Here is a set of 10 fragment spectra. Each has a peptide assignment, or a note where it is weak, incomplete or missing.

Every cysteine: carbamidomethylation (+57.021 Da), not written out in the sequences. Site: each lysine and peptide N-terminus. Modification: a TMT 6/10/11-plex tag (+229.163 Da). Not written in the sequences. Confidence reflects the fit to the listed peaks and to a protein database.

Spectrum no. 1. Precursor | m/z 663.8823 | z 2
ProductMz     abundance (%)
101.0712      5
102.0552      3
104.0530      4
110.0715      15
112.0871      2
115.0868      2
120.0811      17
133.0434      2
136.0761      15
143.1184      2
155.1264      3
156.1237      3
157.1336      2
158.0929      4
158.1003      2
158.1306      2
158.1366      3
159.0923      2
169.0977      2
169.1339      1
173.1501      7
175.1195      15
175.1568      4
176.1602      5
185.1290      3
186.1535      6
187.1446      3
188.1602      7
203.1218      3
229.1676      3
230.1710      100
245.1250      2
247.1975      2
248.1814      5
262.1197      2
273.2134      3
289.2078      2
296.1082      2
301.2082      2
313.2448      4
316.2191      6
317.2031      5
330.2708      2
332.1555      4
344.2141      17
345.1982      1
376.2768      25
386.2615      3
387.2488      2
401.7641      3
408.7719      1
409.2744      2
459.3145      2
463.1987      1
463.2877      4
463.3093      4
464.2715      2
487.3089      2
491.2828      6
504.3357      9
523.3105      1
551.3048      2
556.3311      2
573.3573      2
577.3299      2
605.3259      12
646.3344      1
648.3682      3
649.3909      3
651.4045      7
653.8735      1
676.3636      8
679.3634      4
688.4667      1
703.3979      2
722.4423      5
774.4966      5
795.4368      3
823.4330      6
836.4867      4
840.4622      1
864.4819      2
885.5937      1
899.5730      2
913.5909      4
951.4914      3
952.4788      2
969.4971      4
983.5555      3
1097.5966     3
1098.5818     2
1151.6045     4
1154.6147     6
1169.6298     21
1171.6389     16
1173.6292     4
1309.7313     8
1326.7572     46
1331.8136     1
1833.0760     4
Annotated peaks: 376.2768 -> y(1); 504.3357 -> y(2); 651.4045 -> y(3); 722.4423 -> y(4); 836.4867 -> y(5); 983.5555 -> y(6); 344.2141 -> b(1); 491.2828 -> b(2); 605.3259 -> b(3); 676.3636 -> b(4); 823.4330 -> b(5); 951.4914 -> b(6); 487.3089 -> y(2)-NH3; 316.2191 -> a(1); 463.2877 -> a(2); 577.3299 -> a(3); 648.3682 -> a(4); 795.4368 -> a(5); 1326.7572 -> p; 101.0712 -> imm(Q); 120.0811 -> imm(F); 230.1710 -> tag ion
Possible peptides: {"NFNAFQK": "99%"}
Bond coverage: 6 of 6
Residues the ladder does not order: none

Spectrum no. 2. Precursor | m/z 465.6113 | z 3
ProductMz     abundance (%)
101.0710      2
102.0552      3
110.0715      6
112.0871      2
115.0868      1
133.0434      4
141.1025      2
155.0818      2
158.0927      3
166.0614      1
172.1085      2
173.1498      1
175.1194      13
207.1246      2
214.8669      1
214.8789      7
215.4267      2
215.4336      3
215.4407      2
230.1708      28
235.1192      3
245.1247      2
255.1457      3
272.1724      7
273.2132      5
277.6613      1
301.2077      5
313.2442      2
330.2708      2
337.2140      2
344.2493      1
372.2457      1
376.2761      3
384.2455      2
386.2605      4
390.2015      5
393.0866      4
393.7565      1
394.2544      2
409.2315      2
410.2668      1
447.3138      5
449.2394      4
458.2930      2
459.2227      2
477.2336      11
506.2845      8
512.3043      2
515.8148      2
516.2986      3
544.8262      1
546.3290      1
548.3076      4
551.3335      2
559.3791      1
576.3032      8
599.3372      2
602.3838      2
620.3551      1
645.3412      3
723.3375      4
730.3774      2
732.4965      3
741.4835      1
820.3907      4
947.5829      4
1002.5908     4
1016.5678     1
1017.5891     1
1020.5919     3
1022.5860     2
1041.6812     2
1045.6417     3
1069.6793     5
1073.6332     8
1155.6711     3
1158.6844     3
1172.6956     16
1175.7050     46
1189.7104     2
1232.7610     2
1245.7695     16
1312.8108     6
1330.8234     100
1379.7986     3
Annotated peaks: 175.1194 -> y(1); 732.4965 -> y(4); 410.2668 -> y(5)++; 947.5829 -> y(6); 301.2077 -> b(1); 576.3032 -> b(3); 158.0927 -> y(1)-NH3; 245.1247 -> y(2)-NH3; 602.3838 -> y(3)-NH3; 384.2455 -> b(2)-CH4SO; 512.3043 -> b(3)-CH4SO; 599.3372 -> b(4)-CH4SO; 1069.6793 -> b(6)-CH4SO; 273.2132 -> a(1); 548.3076 -> a(3); 101.0710 -> imm(Q); 112.0871 -> imm(R-NH3); 230.1708 -> tag ion
Possible peptides: {"AM[Oxidation]QSLKSR": "90%"}
Bond coverage: 5 of 7
Residues the ladder does not order: L5-S7

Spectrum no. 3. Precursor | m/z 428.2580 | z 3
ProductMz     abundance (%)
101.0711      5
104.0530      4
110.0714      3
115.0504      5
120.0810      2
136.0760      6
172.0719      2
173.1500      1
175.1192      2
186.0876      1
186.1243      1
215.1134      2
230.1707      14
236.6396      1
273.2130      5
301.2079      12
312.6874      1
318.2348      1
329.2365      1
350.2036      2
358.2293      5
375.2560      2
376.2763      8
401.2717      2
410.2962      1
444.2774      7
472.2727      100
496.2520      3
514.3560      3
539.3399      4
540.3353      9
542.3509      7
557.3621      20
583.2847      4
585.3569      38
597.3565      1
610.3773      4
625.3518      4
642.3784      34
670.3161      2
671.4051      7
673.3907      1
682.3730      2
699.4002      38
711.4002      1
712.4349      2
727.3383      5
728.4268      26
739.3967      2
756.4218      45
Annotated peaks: 376.2763 -> y(1); 539.3399 -> y(2); 610.3773 -> y(3); 301.2079 -> b(1); 542.3509 -> b(3); 673.3907 -> b(4); 273.2130 -> a(1); 401.2717 -> a(2); 514.3560 -> a(3); 101.0711 -> imm(Q); 104.0530 -> imm(M); 136.0760 -> imm(Y); 230.1707 -> tag ion
Possible peptides: {"AQIMAYK": "90%"}
Bond coverage: 5 of 6
Residues the ladder does not order: Q2-I3

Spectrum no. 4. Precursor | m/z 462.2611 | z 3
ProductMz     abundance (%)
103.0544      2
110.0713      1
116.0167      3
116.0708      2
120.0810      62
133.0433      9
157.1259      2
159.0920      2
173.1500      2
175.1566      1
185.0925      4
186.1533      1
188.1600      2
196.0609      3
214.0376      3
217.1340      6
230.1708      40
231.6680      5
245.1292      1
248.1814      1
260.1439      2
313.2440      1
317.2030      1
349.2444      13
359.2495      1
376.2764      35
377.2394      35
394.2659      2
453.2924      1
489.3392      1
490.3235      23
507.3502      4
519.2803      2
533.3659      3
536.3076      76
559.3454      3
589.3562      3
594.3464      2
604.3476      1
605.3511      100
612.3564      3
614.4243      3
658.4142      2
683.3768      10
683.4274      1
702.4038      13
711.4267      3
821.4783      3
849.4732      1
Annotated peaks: 376.2764 -> y(1); 536.3076 -> y(2); 683.3768 -> y(3); 377.2394 -> b(1); 490.3235 -> b(2); 605.3511 -> b(3); 702.4038 -> b(4); 849.4732 -> b(5); 359.2495 -> y(1)-NH3; 519.2803 -> y(2)-NH3; 260.1439 -> y(2)-NH3++; 349.2444 -> a(1); 821.4783 -> a(5); 217.1340 -> internal PF-CO; 245.1292 -> internal PF; 120.0810 -> imm(F); 133.0433 -> imm(C(cam)); 230.1708 -> tag ion
Possible peptides: {"FIDPFCK": "99%"}
Bond coverage: 6 of 6
Residues the ladder does not order: none

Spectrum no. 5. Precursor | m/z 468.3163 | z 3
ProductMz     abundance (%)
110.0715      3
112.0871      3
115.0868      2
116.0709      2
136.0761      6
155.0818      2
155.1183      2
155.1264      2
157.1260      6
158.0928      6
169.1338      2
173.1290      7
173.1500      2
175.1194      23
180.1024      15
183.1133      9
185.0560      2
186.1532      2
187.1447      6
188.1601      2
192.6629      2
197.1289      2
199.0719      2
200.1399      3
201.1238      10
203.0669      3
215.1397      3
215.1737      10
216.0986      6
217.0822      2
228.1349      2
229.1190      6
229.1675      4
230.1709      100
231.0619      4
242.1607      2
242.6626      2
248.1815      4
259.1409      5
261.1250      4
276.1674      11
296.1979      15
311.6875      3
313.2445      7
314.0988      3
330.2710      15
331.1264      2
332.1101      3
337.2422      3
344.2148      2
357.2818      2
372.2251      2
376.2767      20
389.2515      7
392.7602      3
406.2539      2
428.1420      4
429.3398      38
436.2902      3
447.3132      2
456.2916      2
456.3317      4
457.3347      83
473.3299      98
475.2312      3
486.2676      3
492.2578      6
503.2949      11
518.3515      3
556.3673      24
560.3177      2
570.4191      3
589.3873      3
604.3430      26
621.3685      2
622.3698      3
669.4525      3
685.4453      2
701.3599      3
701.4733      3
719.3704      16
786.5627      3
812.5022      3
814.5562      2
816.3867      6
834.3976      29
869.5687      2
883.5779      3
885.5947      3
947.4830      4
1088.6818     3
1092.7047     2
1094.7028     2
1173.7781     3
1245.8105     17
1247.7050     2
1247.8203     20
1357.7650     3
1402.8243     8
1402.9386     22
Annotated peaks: 376.2767 -> y(1); 447.3132 -> y(2); 518.3515 -> y(3); 589.3873 -> y(4); 344.2148 -> b(1); 701.4733 -> b(2); 814.5562 -> b(3); 885.5947 -> b(4); 685.4453 -> y(5)-NH3; 786.5627 -> a(3); 1402.9386 -> p; 230.1709 -> tag ion
Possible peptides: {"NKIAAAK": "75%", "NKLAAAK": "15%"}
Mass alone cannot separate the I and L versions.

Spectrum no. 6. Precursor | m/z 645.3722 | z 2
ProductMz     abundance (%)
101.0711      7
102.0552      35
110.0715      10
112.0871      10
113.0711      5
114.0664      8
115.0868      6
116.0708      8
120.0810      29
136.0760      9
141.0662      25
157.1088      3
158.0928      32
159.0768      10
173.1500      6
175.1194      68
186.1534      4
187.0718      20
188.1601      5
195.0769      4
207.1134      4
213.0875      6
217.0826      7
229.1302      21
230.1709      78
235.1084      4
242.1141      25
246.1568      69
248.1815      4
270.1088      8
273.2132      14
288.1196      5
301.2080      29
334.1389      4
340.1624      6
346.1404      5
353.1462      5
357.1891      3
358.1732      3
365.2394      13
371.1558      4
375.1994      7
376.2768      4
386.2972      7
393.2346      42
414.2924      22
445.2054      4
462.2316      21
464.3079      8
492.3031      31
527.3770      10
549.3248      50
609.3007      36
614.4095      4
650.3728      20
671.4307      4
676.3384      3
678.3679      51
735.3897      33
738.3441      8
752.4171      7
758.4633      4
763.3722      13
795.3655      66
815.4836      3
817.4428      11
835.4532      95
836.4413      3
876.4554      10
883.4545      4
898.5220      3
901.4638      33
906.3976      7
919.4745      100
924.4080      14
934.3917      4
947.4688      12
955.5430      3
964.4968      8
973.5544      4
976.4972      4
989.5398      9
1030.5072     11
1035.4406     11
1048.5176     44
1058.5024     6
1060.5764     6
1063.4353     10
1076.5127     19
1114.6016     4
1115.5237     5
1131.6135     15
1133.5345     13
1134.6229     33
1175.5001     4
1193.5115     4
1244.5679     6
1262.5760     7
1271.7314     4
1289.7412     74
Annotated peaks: 175.1194 -> y(1); 246.1568 -> y(2); 676.3384 -> y(8); 763.3722 -> y(9); 876.4554 -> y(10); 989.5398 -> y(11); 301.2080 -> b(1); 414.2924 -> b(2); 527.3770 -> b(3); 614.4095 -> b(4); 671.4307 -> b(5); 758.4633 -> b(6); 815.4836 -> b(7); 973.5544 -> b(9); 157.1088 -> y(1)-H2O; 158.0928 -> y(1)-NH3; 229.1302 -> y(2)-NH3; 357.1891 -> y(4)-NH3; 898.5220 -> b(8)-H2O; 955.5430 -> b(9)-H2O; 273.2132 -> a(1); 386.2972 -> a(2); 1289.7412 -> p; 112.0871 -> imm(R-NH3); 230.1709 -> tag ion
Possible peptides: {"ALISGSGTGAAR": "99%"}
Bond coverage: 10 of 11
Residues the ladder does not order: T8-G9

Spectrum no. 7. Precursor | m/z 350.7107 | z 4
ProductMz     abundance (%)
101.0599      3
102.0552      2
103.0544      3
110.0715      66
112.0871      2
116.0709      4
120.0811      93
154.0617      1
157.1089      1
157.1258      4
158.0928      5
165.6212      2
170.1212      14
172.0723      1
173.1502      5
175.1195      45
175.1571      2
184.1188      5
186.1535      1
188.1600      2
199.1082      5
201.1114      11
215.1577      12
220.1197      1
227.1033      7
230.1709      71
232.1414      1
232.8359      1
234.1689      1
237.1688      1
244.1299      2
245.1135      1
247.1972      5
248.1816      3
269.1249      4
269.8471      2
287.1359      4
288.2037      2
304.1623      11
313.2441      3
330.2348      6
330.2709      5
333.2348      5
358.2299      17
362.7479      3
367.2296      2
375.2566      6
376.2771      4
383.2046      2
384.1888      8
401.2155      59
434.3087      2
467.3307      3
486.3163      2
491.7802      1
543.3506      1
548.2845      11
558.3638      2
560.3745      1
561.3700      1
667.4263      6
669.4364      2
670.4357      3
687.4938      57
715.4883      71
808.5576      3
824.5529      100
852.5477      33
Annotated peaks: 175.1195 -> y(1); 304.1623 -> y(2); 401.2155 -> y(3); 201.1114 -> y(3)++; 548.2845 -> y(4); 358.2299 -> b(1); 715.4883 -> b(2); 852.5477 -> b(3); 157.1089 -> y(1)-H2O; 158.0928 -> y(1)-NH3; 287.1359 -> y(2)-NH3; 383.2046 -> y(3)-H2O; 384.1888 -> y(3)-NH3; 330.2348 -> a(1); 687.4938 -> a(2); 824.5529 -> a(3); 199.1082 -> internal PE-CO; 227.1033 -> internal PE; 102.0552 -> imm(E); 110.0715 -> imm(H); 112.0871 -> imm(R-NH3); 120.0811 -> imm(F); 230.1709 -> tag ion
Possible peptides: {"QKHFPER": "99%"}
Bond coverage: 6 of 6
Residues the ladder does not order: none

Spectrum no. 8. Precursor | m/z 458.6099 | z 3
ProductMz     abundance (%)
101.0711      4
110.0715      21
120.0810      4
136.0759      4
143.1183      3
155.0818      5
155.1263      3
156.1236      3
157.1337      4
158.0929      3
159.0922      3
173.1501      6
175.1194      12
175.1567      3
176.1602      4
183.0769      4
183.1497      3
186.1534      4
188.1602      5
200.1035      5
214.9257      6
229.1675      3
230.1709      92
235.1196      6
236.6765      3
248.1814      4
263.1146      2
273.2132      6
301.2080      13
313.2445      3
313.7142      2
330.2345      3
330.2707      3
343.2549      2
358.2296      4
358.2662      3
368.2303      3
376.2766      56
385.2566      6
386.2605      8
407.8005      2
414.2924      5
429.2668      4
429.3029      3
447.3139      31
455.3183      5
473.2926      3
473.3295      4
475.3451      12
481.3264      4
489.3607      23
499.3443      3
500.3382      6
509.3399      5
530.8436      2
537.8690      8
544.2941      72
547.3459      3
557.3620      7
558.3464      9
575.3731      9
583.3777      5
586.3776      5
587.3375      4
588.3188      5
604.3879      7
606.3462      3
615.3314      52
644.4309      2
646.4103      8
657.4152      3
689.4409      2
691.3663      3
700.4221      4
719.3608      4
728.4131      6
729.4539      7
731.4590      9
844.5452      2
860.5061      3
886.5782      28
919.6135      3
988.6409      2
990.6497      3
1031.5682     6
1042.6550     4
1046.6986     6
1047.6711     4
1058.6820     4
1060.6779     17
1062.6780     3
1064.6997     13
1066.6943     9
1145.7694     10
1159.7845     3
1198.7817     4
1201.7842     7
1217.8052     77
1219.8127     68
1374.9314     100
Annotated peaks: 376.2766 -> y(1); 447.3139 -> y(2); 575.3731 -> y(3); 646.4103 -> y(4); 358.2296 -> b(2); 429.2668 -> b(3); 544.2941 -> b(4); 615.3314 -> b(5); 728.4131 -> b(6); 358.2662 -> y(1)-H2O; 429.3029 -> y(2)-H2O; 557.3620 -> y(3)-H2O; 558.3464 -> y(3)-NH3; 330.2345 -> a(2); 587.3375 -> a(5); 700.4221 -> a(6); 101.0711 -> imm(Q); 230.1709 -> tag ion
Possible peptides: {"GAADAIAQAK": "98%"}
Bond coverage: 8 of 9
Residues the ladder does not order: G1-A2

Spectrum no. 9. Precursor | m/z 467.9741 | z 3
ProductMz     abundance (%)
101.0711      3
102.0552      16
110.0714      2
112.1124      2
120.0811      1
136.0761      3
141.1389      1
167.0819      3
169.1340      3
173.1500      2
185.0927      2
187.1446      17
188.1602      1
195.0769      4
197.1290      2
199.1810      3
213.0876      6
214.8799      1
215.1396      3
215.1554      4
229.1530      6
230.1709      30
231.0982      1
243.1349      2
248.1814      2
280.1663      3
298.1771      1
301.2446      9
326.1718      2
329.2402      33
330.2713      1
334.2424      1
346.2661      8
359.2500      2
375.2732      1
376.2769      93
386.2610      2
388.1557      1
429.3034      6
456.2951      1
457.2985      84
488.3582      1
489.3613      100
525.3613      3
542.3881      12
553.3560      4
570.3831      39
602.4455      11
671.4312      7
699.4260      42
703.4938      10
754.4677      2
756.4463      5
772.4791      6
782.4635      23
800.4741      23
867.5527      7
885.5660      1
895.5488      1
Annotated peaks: 376.2769 -> y(1); 489.3613 -> y(2); 602.4455 -> y(3); 703.4938 -> y(4); 329.2402 -> b(1); 457.2985 -> b(2); 570.3831 -> b(3); 699.4260 -> b(4); 800.4741 -> b(5); 359.2500 -> y(1)-NH3; 553.3560 -> b(3)-NH3; 782.4635 -> b(5)-H2O; 895.5488 -> b(6)-H2O; 301.2446 -> a(1); 429.3034 -> a(2); 542.3881 -> a(3); 671.4312 -> a(4); 772.4791 -> a(5); 187.1446 -> internal TI-CO; 197.1290 -> internal TI-H2O; 213.0876 -> internal ET-H2O; 215.1396 -> internal TI; 231.0982 -> internal ET; 243.1349 -> internal LE; 101.0711 -> imm(Q); 102.0552 -> imm(E); 230.1709 -> tag ion
Possible peptides: {"VQLETIIK": "99%"}
Bond coverage: 7 of 7
Residues the ladder does not order: none

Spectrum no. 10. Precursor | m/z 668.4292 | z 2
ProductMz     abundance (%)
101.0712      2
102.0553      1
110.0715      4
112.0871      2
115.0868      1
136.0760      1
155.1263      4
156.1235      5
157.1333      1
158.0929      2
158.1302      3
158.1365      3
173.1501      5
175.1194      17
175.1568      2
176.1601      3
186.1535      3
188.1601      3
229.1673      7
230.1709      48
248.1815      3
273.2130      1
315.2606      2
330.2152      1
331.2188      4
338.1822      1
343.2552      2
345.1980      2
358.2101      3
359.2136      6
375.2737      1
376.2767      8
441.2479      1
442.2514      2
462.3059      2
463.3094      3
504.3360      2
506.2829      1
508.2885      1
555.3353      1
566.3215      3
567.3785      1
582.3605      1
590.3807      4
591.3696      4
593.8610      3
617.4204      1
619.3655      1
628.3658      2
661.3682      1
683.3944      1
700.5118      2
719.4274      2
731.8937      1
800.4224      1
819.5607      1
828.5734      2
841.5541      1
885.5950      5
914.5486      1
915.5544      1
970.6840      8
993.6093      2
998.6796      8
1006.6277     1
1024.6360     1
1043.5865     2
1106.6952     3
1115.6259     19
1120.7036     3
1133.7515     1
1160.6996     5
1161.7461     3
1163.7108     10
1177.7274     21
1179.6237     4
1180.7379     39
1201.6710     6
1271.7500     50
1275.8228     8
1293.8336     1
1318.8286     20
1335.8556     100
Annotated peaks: 175.1194 -> y(1); 338.1822 -> y(2); 508.2885 -> y(4); 993.6093 -> y(6); 343.2552 -> b(1); 700.5118 -> b(2); 828.5734 -> b(3); 885.5950 -> b(4); 998.6796 -> b(5); 1161.7461 -> b(6); 158.0929 -> y(1)-NH3; 315.2606 -> a(1); 970.6840 -> a(5); 1133.7515 -> a(6); 1335.8556 -> p; 101.0712 -> imm(Q); 112.0871 -> imm(R-NH3); 136.0760 -> imm(Y); 230.1709 -> tag ion
Possible peptides: {"LKQGLYR": "90%"}
Bond coverage: 6 of 6
Residues the ladder does not order: none

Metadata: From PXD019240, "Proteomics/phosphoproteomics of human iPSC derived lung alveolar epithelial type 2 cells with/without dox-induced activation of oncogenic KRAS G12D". The sample derives from Homo sapiens. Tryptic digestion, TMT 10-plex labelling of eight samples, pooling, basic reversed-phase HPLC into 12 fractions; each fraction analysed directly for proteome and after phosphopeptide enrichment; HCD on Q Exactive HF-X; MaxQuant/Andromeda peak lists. Enzyme used for proteolysis: trypsin. Spectra were acquired on Q Exactive HF-X. Peaks come from MaxQuant's processed lists, in which most multiply charged fragments are given as 1+.